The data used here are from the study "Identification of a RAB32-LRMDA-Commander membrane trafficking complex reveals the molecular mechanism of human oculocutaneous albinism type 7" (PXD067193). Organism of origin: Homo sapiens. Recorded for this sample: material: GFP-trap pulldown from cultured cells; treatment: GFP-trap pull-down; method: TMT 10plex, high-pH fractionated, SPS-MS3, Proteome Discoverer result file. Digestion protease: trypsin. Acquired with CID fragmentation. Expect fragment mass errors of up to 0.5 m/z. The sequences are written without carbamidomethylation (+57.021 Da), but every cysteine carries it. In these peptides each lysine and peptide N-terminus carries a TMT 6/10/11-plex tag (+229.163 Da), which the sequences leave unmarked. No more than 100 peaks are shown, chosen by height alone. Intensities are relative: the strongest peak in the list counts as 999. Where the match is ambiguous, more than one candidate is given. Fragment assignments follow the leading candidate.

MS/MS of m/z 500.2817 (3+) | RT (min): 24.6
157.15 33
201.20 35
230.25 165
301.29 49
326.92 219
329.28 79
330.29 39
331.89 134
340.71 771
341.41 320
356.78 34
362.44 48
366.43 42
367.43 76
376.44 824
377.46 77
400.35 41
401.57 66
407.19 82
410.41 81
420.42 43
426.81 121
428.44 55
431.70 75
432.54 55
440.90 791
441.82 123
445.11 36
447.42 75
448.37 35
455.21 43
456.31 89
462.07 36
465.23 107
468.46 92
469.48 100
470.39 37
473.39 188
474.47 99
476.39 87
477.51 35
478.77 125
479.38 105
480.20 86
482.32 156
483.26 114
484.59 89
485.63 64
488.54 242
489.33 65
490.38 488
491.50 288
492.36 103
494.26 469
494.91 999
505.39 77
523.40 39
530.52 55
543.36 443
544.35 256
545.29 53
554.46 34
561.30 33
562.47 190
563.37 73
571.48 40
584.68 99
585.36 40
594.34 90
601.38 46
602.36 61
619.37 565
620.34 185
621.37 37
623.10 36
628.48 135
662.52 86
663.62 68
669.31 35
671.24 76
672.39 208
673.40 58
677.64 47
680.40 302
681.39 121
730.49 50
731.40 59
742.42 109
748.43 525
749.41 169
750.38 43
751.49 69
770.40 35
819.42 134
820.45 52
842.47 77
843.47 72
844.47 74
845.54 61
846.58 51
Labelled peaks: 490.38 (y2 +NK); 619.37 (y3 +E); 748.43 (y4 +E); 819.42 (y5 +A); 478.77 (y6(2+) +H); 329.28 (b1 +V); 543.36 (b3 +VD); 680.40 (b4 +H); 340.71 (b4(2+)); 751.49 (b5 +A); 440.90 (b6(2+) +E); 562.47 (b8(2+) +EN); 601.38 (y3-H2O); 602.36 (y3-NH3); 331.89 (b4-H2O(2+)); 301.29 (a1); 400.35 (a2); 376.44 (b5(2+) or y1); 410.41 (y5(2+) or b2-H2O); 494.26 (p-H2O(3+)); 620.34 (y3+i); 681.39 (b4+i); 749.41 (y4+i); 820.45 (y5+i)
Best hit: VVDHAEENK (confident)
Modified residues: only the fixed ones
Mass error: +2.6 ppm
Matched intensity: 48%
Cleavages seen: 7 of 8
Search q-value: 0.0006
Species: Homo sapiens
Precursor neutral mass: 1497.823 Da
Order taken from the database: V2-D3